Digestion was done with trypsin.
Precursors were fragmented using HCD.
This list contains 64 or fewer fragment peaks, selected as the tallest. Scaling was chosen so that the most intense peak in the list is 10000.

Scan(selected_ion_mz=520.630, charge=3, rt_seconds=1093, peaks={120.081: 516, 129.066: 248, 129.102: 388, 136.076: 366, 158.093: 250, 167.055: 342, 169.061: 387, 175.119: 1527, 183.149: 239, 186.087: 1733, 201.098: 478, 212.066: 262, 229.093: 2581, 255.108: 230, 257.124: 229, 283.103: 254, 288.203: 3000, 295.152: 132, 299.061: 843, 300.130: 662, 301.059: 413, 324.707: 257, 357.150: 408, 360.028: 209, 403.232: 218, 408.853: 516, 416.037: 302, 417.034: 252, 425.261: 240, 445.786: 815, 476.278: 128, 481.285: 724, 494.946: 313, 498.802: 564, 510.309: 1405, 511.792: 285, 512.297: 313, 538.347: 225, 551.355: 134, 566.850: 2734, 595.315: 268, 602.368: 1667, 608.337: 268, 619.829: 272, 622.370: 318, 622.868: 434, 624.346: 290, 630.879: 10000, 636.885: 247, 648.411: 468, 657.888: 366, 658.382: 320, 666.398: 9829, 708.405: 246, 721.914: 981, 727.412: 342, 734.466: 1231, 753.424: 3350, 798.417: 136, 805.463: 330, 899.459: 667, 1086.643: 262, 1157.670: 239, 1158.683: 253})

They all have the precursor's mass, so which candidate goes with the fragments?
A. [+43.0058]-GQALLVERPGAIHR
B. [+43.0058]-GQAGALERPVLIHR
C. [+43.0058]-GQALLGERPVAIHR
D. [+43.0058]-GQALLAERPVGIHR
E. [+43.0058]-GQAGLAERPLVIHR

Candidate B. Count the b and y ions that match: 6 for A, 13 for B, 6 for C, 6 for D and 11 for E.

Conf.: confident, 99%
Interpreted peaks: 175.119 y1+ | 425.261 y3+ | 538.347 y4+ | 734.466 y6+ | 445.786 y7++ | 510.309 y8++ | 566.850 y9++ | 602.368 y10++ | 630.879 y11++ | 666.398 y12++ | 229.093 b2+ | 300.130 b3+ | 357.150 b4+ | 158.093 y1-NH3+ | 295.152 y2-NH3+ | 622.370 y11-NH3++ | 657.888 y12-NH3++ | 721.914 y13-NH3++ | 212.066 b2-NH3+ | 283.103 b3-NH3+ | 201.098 a2+ | 129.066 int. AG | 257.124 int. QAG | 622.868 y11-NH3++ M+1